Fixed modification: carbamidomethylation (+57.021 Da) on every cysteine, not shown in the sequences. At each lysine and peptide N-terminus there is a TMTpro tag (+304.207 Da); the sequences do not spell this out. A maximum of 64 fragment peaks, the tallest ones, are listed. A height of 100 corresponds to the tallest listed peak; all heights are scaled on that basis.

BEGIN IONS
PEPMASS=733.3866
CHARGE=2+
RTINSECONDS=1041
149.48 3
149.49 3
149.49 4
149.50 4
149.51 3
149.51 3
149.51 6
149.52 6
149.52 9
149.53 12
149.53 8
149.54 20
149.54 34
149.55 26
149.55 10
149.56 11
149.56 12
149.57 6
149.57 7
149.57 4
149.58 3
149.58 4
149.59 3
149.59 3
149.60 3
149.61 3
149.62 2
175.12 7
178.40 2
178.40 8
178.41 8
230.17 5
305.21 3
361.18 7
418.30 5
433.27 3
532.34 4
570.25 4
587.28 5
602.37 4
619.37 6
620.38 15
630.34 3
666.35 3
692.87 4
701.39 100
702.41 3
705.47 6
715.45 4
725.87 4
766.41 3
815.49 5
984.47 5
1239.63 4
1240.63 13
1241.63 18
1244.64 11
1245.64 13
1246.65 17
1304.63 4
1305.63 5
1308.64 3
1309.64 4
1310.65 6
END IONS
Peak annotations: 175.12 -> y1; 361.18 -> y3; 587.28 -> y5; 418.30 -> b1; 532.34 -> b2; 619.37 -> b3; 766.41 -> b4; 570.25 -> y5-NH3; 984.47 -> y9-CH4SO; 702.41 -> b4-CH4SO; 815.49 -> b5-CH4SO; 701.39 -> p-CH4SO++; 305.21 -> intact tag
Peptide call: LNSM[Oxidation]LPEGER (good)
Formula: C55[13C]7H105N15[15N]2O21S
Calculated mass: 1464.7567 Da
Error: +1.3 ppm
Intensity explained: 29%
Cleavages seen: 7 of 9
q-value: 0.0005
Taxon: Homo sapiens

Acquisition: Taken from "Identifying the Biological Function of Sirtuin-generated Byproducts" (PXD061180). Sample from Homo sapiens. Sample conditions: strain: HCT116; material: cell lysate; extract: soluble fraction after 48-58 °C heat gradient; multiplexed treatments: water control, O-acetyl-ADP-ribose, ADP-ribose, nicotinamide, NAD, AMP (1 mM each). Proteins were proteolysed with trypsin. Spectra from Orbitrap Fusion Lumos, fragmentation method HCD.